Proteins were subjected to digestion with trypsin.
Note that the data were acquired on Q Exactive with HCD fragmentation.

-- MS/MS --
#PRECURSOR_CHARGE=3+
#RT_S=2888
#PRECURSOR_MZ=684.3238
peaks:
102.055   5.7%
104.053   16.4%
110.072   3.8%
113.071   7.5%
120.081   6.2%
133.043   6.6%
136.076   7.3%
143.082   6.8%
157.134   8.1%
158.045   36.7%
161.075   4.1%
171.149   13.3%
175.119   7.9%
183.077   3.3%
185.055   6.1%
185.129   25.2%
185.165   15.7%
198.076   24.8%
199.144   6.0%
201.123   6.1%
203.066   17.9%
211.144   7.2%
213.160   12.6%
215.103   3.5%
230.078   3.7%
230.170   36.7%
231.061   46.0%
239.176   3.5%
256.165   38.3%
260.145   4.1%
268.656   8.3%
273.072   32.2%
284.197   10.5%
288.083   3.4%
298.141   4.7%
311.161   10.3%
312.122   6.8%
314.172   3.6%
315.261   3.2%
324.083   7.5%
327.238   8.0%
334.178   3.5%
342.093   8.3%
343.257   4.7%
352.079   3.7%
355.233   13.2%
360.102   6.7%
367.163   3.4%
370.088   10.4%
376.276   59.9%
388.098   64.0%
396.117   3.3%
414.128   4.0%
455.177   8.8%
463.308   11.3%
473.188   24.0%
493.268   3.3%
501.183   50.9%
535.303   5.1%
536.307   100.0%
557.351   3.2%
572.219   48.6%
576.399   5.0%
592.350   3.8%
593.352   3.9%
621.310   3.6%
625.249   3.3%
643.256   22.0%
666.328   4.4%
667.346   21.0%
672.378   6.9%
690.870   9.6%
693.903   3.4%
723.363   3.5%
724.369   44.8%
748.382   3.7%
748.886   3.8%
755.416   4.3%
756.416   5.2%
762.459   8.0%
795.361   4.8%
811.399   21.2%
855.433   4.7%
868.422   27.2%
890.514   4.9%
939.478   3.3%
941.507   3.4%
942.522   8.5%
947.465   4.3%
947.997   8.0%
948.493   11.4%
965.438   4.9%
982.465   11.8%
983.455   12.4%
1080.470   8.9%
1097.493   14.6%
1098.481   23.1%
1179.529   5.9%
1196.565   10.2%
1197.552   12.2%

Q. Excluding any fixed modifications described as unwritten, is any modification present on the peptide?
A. Yes. On the peptide: acetylation on the N-terminus, carbamidomethylation on C16 and a TMT 6/10/11-plex tag on K17.

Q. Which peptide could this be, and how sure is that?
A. (+42.01)-DDDIAALVVDNGSGMC(+57.02)K(+229.16) [99%]

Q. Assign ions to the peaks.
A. 104.05 [imm. M], 133.04 [imm. C(cam)], 143.08 [internal AA], 157.13 [internal IA-CO], 158.05 [b1+], 171.15 [internal VV-CO], 185.13 [internal IA], 185.17 [internal LV-CO], 199.14 [internal VV], 203.07 [internal DD-CO], 213.16 [internal LV], 215.10 [internal VD], 230.08 [internal DN], 230.17 [cleaved tag], 231.06 [internal DD], 256.17 [internal IAA], 260.15 [y2-NH3++], 268.66 [y2++], 273.07 [b2+], 284.20 [internal ALV], 314.17 [internal VVD], 334.18 [y3++], 355.23 [internal AALV], 360.10 [a3+], 370.09 [b3-H2O+], 376.28 [y1+], 388.10 [b3+], 473.19 [a4+], 501.18 [b4+], 536.31 [y2+], 572.22 [b5+], 625.25 [b6-H2O+], 643.26 [b6+], 667.35 [y3+], 724.37 [y4+], 811.40 [y5+], 868.42 [y6+], 947.47 [y16++], 965.44 [y7-NH3+], 982.47 [y7+], 1080.47 [y8-NH3+], 1097.49 [y8+], 1179.53 [y9-NH3+], 1196.57 [y9+]

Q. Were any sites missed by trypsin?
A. No site was missed.

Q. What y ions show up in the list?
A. y1, y2, y3, y4, y5, y6, y7, y8, y9 and y16.